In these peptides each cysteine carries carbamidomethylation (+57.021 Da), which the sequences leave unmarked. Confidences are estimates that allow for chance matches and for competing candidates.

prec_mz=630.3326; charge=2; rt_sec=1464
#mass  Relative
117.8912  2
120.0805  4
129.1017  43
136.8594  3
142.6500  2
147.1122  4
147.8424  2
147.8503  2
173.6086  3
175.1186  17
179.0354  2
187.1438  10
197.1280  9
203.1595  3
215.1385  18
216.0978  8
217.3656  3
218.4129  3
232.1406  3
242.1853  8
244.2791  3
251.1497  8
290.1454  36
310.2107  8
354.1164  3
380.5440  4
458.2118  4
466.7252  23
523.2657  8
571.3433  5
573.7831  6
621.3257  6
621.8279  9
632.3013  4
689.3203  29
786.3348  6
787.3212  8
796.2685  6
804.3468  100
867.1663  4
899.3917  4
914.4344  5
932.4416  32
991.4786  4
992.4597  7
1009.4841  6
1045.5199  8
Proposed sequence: LTIKN[+0.9840]GNIDDR - 0.99
Mods: deamidation on N5 | Elemental formula: C52H90N16O20 | Calculated monoisotopic mass: 1258.6517 Da | Explained intensity: 69% | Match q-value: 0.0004 | Species: Flavobacterium johnsoniae | Precursor neutral mass: 1258.651 Da | Stretches of unproven order: L1-T2, N7-D9
Peak labels:
y1	175.1186
a2	187.1438
b2-H2O	197.1280
b2	215.1385
internal IK	242.1853
y2	290.1454
b3-H2O	310.2107
y8-NH3^2+	458.2118
y8^2+	466.7252
y9^2+	523.2657
b5	571.3433
precursor-H2O^2+	621.3257
y5	632.3013
y6	689.3203
y7-H2O	786.3348
y7-NH3	787.3212
y7	804.3468
y8-H2O	914.4344
y8	932.4416
y9	1045.5199

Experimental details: Species of origin: Flavobacterium johnsoniae UW101. Experimental condition: strain: UW101; extract: SDS-PAGE gel bands, trypsin digest. Enzyme used for proteolysis: trypsin. MS used: Orbitrap Fusion Lumos.